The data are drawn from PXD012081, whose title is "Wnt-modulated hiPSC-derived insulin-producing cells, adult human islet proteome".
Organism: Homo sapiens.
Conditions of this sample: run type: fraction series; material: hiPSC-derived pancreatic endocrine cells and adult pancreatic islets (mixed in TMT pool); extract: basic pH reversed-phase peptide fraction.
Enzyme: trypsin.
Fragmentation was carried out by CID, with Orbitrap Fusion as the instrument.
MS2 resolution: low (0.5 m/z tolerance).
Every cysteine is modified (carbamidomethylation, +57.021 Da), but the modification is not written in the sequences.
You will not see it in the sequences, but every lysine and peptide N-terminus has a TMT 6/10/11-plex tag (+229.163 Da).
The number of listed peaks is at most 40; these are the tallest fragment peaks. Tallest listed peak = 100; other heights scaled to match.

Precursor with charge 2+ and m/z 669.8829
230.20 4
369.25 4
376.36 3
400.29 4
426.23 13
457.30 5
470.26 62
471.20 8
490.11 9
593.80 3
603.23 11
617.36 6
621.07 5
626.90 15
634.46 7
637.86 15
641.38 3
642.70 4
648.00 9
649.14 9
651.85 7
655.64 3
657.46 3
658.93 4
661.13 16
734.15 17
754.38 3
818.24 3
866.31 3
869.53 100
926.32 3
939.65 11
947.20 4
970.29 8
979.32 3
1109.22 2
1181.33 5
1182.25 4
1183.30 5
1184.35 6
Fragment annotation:
ion	m/z
y3	369.25
b2	400.29
b3	457.30
y4	470.26
y4+i	471.20
b5	641.38
precursor-H2O^2	661.13
b6	754.38
b7	869.53
y9	939.65
Best match: GLGPSIDTPPR
Confidence in the match: confident, 99%
Competing matches: none close
PTMs: only the fixed ones
Elemental formula: C56[13C]4H100N15[15N]O18
Mass error: +0.5 ppm
Intensity explained: 53%
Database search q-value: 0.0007
Source protein: SLIT-ROBO Rho GTPase-activating protein 3 (SRGAP3, O43295)
Organism: Homo sapiens
Measured neutral mass: 1337.751 Da